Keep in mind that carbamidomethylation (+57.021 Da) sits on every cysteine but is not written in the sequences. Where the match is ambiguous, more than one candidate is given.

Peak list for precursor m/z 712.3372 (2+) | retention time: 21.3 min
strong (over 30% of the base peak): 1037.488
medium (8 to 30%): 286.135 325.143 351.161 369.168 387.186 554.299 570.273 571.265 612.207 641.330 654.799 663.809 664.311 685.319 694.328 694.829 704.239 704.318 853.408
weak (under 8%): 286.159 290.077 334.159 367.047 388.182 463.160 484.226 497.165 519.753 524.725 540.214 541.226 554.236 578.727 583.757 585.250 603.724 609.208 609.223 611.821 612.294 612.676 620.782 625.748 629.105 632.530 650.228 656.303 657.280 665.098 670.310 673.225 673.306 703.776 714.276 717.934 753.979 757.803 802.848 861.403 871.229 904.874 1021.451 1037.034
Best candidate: PSTTPSPDSELHR (confident, 99%)
PTMs: none
Formula: C59H94N18O23
Calculated mass: 1422.6739 Da
Precursor error: -9.9 ppm
Matched intensity: 42%
Ion assignments: b3 (286.135), b4-H2O (369.168), b4 (387.186), y4 (554.299), b6 (571.265), y5 (641.330), y12-H2O++ (654.799), y12++ (663.809), y12++ iso1 (664.311), y7 (853.408), y9 (1037.488)

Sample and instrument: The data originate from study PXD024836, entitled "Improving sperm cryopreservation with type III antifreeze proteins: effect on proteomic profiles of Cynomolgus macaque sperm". Conditions of this sample: organism: Macaca fascicularis; material: sperm. Digest: trypsin. Recorded on timsTOF Pro.